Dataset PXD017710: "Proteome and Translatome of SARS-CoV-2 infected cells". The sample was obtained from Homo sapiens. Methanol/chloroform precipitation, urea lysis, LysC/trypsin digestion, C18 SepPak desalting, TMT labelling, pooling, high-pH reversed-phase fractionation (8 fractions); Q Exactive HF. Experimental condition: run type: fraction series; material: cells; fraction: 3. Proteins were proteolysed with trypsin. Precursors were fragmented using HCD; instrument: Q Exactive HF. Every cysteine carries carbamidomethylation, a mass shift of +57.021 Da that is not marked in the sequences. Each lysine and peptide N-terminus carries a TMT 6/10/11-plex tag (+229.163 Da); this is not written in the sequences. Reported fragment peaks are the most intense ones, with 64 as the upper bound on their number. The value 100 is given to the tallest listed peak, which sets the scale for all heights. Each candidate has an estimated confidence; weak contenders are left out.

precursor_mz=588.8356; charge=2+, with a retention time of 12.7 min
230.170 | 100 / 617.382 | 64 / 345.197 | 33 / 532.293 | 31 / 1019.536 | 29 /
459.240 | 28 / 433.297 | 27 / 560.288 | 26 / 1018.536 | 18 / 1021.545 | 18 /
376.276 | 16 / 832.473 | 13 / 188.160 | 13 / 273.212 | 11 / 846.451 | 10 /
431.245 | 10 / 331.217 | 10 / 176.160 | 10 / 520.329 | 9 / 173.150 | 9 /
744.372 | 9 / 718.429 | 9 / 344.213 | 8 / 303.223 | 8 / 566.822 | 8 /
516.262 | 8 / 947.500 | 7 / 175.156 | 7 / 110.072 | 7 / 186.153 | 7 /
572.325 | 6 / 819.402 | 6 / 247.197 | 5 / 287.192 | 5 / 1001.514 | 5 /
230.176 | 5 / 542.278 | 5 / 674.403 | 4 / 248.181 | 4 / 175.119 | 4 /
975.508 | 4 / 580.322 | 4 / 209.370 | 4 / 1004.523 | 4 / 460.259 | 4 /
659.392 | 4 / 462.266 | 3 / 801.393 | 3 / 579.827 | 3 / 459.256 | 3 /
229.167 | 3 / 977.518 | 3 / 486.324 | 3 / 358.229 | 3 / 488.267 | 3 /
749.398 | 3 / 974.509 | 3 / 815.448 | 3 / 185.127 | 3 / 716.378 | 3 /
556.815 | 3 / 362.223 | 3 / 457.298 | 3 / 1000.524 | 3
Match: DNTPSGK
Est. probability: 99%
Alternatives: none
PTMs: only the fixed ones | Calculated monoisotopic mass: 1175.6552 Da | Explained intensity: 57% | Observed mass: 1175.657 Da | Order taken from the database: none
Labelled peaks: y1 = 376.28; y2 = 433.30; y3 = 520.33; y4 = 617.38; y5 = 718.43; y6 = 832.47; b1 = 345.20; b2 = 459.24; b3 = 560.29; b5 = 744.37; b6 = 801.39; y6-NH3 = 815.45; b3-H2O = 542.28; a2 = 431.25; a3 = 532.29; a5 = 716.38; precursor-H2O^2+ = 579.83; precursor-NH3^2+ = 580.32; intact tag = 230.17